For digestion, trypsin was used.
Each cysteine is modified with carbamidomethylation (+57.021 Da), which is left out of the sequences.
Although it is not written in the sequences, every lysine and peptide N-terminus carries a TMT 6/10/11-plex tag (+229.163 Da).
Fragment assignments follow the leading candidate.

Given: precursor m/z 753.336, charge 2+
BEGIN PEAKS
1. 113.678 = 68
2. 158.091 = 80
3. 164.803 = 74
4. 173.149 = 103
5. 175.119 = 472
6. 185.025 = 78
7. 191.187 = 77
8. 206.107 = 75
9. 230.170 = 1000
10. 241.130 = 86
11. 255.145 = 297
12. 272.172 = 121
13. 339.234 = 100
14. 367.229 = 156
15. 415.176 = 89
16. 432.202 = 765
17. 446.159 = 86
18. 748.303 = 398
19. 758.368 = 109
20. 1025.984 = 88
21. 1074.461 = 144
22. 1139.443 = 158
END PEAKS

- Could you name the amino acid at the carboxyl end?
  Arginine [R].

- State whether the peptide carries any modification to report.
  No, nothing to report.

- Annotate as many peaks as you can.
  175.119  y1 +R
272.172  y2 +P
432.202  y3 +C
748.303  y6 +SND
1139.443  y9 +FED
367.229  b1 +H
758.368  b4 +FED
1074.461  b7 +SND
158.091  y1-NH3
255.145  y2-NH3
415.176  y3-NH3
339.234  a1
230.170  tag ion

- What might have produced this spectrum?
  HFEDSNDCPR, very high

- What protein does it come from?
  Polycomb group RING finger protein 5 (PCGF5, Q86SE9), residues 46 to 55.